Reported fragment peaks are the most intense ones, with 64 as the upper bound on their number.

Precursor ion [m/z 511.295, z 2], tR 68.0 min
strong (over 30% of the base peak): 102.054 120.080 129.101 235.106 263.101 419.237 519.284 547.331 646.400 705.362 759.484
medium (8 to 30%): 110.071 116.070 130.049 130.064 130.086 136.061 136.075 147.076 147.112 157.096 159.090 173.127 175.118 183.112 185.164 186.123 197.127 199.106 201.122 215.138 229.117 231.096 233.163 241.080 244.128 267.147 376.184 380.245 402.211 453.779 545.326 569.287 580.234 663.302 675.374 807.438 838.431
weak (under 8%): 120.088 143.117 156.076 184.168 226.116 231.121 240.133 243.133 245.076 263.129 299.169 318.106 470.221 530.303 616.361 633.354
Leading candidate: DFIVKPFR (confidence 99%)
Modifications: none; Chemical formula: C50H76N12O11; Calculated monoisotopic mass: 1020.5757 Da; Intensity explained: 45%; Backbone bonds with an ion: 6 of 7; Source protein: Stage 0 sporulation protein A homolog (GXM18_04185, A0ABX6J3U1); Protein positions: 100-107; Order taken from the database: P6-F7
Fragment assignments: 120.08 immonium F | 175.12 y1 | 235.11 a2 | 263.10 b2 | 376.18 b3 | 380.25 y6²⁺ | 402.21 y3-NH3 | 419.24 y3 | 453.78 y7²⁺ | 530.30 y4-NH3 | 547.33 y4 | 646.40 y5 | 759.48 y6

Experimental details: Species sampled: Blautia producta ATCC 27340 = DSM 2950. Sample conditions: strain: DSM 2950; genome: CP039126; material: cells; time: exponential phase; medium: YCFA; extract: low-molecular-weight fraction, basic depletion (ACN/TEAB). enzyme=trypsin. Fragmented using HCD.